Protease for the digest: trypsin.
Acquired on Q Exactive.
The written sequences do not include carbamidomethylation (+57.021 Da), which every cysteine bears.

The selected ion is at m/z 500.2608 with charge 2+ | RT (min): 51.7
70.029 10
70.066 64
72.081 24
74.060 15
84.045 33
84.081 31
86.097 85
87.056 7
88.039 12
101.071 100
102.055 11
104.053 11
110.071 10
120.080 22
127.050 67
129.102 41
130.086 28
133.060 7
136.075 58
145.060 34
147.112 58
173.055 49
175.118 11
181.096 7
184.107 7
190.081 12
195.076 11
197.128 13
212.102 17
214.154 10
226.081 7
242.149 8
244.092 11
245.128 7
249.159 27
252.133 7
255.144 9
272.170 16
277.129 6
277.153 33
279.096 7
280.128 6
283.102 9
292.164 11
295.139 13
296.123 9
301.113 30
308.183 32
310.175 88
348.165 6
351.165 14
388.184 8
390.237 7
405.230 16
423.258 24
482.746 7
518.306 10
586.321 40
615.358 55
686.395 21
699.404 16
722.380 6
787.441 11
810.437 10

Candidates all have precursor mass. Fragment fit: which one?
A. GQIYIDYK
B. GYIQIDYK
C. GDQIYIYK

(C)

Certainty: very strong
Marked peaks:
- y1, 147.11
- y2, 310.18
- y3, 423.26
- y4, 586.32
- y5, 699.40
- b2, 173.06
- b3, 301.11
- y1-H2O, 129.10
- y1-NH3, 130.09
- y2-H2O, 292.16
- y6-NH3, 810.44
- b3-H2O, 283.10
- a2, 145.06
- internal-IYI, 390.24
- immonium Q-NH3, 84.05
- immonium K-NH3, 84.08
- immonium L/I, 86.10
- immonium D, 88.04
- immonium Q, 101.07
- immonium Y, 136.08
Looks chimeric with: NPTAPFVPR/2 at m/z 499.77, with y1 175.12, b2 212.10, y2 272.17, y4 518.31, y5 615.36, y6 686.40, y7 787.44